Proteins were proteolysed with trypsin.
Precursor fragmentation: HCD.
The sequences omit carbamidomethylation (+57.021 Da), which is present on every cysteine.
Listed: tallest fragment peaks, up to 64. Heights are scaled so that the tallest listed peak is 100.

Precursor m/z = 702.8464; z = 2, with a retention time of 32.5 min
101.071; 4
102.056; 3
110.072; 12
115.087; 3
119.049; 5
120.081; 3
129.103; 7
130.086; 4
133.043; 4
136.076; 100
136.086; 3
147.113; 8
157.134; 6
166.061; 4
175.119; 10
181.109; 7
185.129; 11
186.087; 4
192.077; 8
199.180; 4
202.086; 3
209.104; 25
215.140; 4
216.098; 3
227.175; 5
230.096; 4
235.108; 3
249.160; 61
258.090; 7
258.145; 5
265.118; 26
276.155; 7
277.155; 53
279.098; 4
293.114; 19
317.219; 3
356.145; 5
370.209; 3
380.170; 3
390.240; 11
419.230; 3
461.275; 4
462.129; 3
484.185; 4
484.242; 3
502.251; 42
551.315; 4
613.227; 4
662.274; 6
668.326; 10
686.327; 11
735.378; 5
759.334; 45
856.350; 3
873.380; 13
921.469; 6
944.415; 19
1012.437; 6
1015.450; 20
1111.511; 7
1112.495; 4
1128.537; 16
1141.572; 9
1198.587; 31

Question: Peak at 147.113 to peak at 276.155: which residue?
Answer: Observed difference: 129.042. Matching residue: glutamate (E). Residue mass: 129.043.

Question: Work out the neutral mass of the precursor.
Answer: That works out to 1403.678 Da: (m/z − 1.00728) × 2.

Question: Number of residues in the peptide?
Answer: The peptide is 12 residues long.

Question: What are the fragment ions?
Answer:
147.113  y(1)
276.155  y(2)
502.251  y(4)
759.334  y(6)
380.170  y(6)^2
873.380  y(7)
944.415  y(8)
1015.450  y(9)
1128.537  y(10)
277.155  b(2)
390.240  b(3)
461.275  b(4)
129.103  y(1)-H2O
130.086  y(1)-NH3
258.145  y(2)-H2O
484.242  y(4)-H2O
856.350  y(7)-NH3
249.160  a(2)
157.134  internal LA-CO
185.129  internal LA
186.087  internal AN
199.180  internal LL-CO
227.175  internal LL
230.096  internal PC-CO
258.090  internal PC
356.145  internal PEE
370.209  internal LAAN
484.185  internal PCPE
613.227  internal PCPEE
102.056  Imm-E
133.043  Imm-C(cam)
136.076  Imm-Y

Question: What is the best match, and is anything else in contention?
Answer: YLLAANPCPEEK (confident)

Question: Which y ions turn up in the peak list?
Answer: y1, y2, y4, y6, y7, y8, y9 and y10.

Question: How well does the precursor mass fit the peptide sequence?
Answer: That is an error of +2.0 ppm, since the calculated m/z is 702.8450.

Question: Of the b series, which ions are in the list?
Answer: b2, b3 and b4.